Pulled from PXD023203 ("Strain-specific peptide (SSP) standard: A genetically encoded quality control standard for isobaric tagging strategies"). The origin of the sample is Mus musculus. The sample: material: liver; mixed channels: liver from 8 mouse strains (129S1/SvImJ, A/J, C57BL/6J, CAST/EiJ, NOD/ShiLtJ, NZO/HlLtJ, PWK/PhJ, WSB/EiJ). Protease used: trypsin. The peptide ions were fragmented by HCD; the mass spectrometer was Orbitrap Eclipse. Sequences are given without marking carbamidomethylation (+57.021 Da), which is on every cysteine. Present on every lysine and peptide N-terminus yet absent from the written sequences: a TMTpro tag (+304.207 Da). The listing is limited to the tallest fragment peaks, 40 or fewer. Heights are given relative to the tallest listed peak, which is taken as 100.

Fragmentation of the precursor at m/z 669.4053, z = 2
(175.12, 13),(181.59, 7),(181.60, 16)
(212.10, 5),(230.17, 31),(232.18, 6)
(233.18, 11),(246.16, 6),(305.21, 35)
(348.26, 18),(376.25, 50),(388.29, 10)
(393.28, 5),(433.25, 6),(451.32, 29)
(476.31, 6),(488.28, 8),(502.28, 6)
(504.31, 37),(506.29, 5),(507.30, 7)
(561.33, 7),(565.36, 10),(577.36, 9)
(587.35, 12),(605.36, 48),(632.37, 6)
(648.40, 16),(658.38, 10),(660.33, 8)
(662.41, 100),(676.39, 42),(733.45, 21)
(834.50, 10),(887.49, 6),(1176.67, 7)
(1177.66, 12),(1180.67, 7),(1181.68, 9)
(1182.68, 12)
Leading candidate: AQTAPNK
Estimated confidence: 0.99
Molecular formula: C46[13C]14H102N12[15N]4O17; Matched intensity: 69%; Bonds covered: 6 of 6; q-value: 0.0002; Protein match: Alanine--tRNA ligase, cytoplasmic (Aars1, Q8BGQ7); Position in protein: 783-789; Species: Mus musculus; Order taken from the database: none
Annotation: int. PN (212.10); intact tag (305.21); a1 (348.26); b1 (376.25); y1 (451.32); a2 (476.31); b2 (504.31); y2 (565.36); a3 (577.36); b3-H2O (587.35); b3 (605.36); a4 (648.40); b4-H2O (658.38); y3 (662.41); b4 (676.39); y4 (733.45); y5 (834.50); b6 (887.49)